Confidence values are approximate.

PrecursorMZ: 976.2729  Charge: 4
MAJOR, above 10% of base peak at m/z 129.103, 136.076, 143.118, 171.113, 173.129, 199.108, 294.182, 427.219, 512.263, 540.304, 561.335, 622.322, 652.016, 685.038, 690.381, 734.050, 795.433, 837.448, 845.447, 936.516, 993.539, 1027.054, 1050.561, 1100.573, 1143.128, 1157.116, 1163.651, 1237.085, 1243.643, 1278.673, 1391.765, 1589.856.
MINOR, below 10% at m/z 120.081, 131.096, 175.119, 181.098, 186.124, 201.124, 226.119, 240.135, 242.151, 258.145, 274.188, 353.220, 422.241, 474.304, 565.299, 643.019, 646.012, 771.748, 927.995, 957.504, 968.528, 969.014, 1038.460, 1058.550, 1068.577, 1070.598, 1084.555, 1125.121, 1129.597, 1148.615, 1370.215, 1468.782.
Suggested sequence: IFHNPHVNVANPKPTSTVVM(ox)IPTIDLGGVFESTVVR (near certain, 99%)
Mods: oxidation on M20
Precursor mass error: +1.7 ppm
Explained intensity: 83%
Backbone bonds with an ion: 23 of 35
Source protein: Probable 2-oxoacid dependent dioxygenase (GSL-OH, Q9SKK4)
Organism: Arabidopsis thaliana
Residues the ladder does not order: I1-N4, P5-V7, N8-V9, P12-K13, P14-T17, P22-T23, T33-V34
Identified fragments: 120.08 = imm(F), 143.12 = int(VA-28), 171.11 = int(VA), 173.13 = int(TV-28), 175.12 = y1, 181.10 = int(PT-18), 199.11 = int(PT), 201.12 = int(TV), 274.19 = y2, 427.22 = int(PTID), 474.30 = y4, 512.26 = b4, 540.30 = int(PTIDL), 561.34 = y5, 565.30 = b10(2+), 622.32 = b11(2+), 652.02 = b18(3+), 685.04 = b19(3+), 690.38 = y6, 734.05 = b20(3+), 771.75 = b21(3+), 795.43 = y15(2+), 837.45 = y7, 845.45 = b7, 928.00 = b17(2+), 936.52 = y8, 969.01 = b18-17(2+), 993.54 = y9, 1027.05 = b19(2+), 1050.56 = y10, 1058.55 = b9, 1100.57 = b20(2+), 1129.60 = b10, 1157.12 = b21(2+), 1163.65 = y11, 1243.64 = b11, 1278.67 = y12, 1370.22 = b25(2+), 1391.77 = y13, 1468.78 = b13, 1589.86 = y15

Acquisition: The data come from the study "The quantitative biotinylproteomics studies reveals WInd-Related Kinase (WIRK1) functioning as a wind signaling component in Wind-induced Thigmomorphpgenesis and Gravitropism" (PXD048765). In terms of species, the sample is from Arabidopsis thaliana. Sample details: material: aerial parts; treatment: wind 4 m/s for 5 min; genotype: MKK1-TurboID transgenic. The peptides were measured on Orbitrap Fusion Lumos.